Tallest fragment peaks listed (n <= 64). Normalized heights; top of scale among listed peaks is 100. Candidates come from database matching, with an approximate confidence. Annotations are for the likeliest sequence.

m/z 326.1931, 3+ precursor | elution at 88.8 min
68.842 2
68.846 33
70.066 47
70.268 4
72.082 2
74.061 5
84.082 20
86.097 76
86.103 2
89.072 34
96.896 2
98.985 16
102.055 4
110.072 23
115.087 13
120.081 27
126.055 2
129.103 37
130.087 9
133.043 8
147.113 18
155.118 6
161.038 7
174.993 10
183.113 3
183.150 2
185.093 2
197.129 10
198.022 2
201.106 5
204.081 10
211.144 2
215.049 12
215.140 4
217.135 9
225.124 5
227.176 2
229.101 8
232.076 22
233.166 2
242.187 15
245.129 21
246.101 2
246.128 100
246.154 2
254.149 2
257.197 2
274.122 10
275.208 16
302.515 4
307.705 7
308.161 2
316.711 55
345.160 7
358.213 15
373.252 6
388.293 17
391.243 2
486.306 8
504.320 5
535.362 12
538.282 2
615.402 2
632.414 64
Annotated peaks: 147.113 y1, 74.061 y1^2+, 275.208 y2, 388.293 y3, 535.362 y4, 632.414 y5, 316.711 y5^2+, 373.252 y6^2+, 302.515 y7^3+, 232.076 b2, 345.160 b3, 129.103 y1-H2O, 130.087 y1-NH3, 257.197 y2-H2O, 204.081 a2, 183.150 IP-CO internal, 211.144 IP internal, 217.135 PF-CO internal, 242.187 LK internal, 245.129 PF internal, 246.128 C(cam)I-CO internal, 274.122 C(cam)I internal, 358.213 IPF internal, 486.306 PFLK internal, 70.066 imm(P), 84.082 imm(K-NH3), 86.097 imm(L/I), 120.081 imm(F), 133.043 imm(C(cam))
Possible identities:
- AC(cam)IPFLKK (confidence 0.99)
Formula: C46H77N11O10S
Calculated mass: 975.5576 Da
Precursor error: -0.1 ppm
Matched intensity: 73%
Bond coverage: 7 of 7
Residues whose order the peaks leave open: none

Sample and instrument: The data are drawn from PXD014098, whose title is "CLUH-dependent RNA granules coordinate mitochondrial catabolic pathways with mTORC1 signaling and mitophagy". Sample organism: Mus musculus. Peptides were produced with trypsin as the protease. Instrument: Q Exactive, HCD.